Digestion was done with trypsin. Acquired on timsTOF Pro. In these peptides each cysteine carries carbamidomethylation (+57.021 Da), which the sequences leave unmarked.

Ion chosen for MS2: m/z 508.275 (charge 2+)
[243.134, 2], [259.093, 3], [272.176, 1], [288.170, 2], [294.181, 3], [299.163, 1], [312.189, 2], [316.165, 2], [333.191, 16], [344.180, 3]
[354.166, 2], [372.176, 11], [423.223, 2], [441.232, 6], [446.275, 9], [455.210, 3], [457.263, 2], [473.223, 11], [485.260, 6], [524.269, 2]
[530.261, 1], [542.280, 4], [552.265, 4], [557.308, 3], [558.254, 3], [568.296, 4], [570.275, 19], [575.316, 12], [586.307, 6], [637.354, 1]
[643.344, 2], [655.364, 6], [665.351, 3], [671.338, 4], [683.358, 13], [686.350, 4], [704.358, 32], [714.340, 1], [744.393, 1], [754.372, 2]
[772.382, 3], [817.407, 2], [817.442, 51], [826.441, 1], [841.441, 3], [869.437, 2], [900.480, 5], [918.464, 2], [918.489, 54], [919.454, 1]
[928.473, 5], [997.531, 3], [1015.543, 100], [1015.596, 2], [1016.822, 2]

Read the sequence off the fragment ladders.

Precursor: m/z 508.275; charge: 2+; neutral mass: 1014.535 Da.

With water plus a proton (19.018) as the starting point, the y ladder from the C-terminus reads:
y2 333.191: +314.173 = maybe K + W; order not shown
y3 446.275: +113.084 = L/I
y4 575.316: +129.041 = E
y5 704.358: +129.042 = E
y6 817.442: +113.084 = L/I
y7 918.489: +101.047 = T
MH+ exceeds the last y ion by 97.05, corresponding to P

b fragments, read from the N-terminus, starting with one proton (1.007):
b 312.189: +311.182 = unidentified residues
b 441.232: +129.043 = E
b 570.275: +129.043 = E
b 683.358: +113.083 = L/I
b 869.437: +186.079 = W
MH+ less water exceeds the last b ion by 128.10, corresponding to K

The matched sequence, PTIEELWK, has a theoretical mass of 1014.539 Da. Telling L from I takes more than these masses.

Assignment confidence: 90%
Could also be: PTLEELWK - 5%
Fragment matches (first sequence): prec = 1015.543, y7 = 918.489, y6 = 817.442, y5 = 704.358, b5 = 570.275, y2 = 333.191, b6 = 683.358, y4 = 575.316, int IEE = 372.176, int TIEE = 473.223, y3 = 446.275, b4 = 441.232, a6 = 655.364, int IEEL = 485.260, y7-H2O = 900.480, b5-H2O = 552.265, a5 = 542.280, y5-H2O = 686.350, y4-H2O = 557.308, b6-H2O = 665.351, b3-H2O = 294.181, int EELW = 558.254, int TIE = 344.180, int EE = 259.093, a7 = 841.441, y2-NH3 = 316.165, b3 = 312.189, b7 = 869.437, int IE = 243.134, b4-H2O = 423.223, int IEE-H2O = 354.166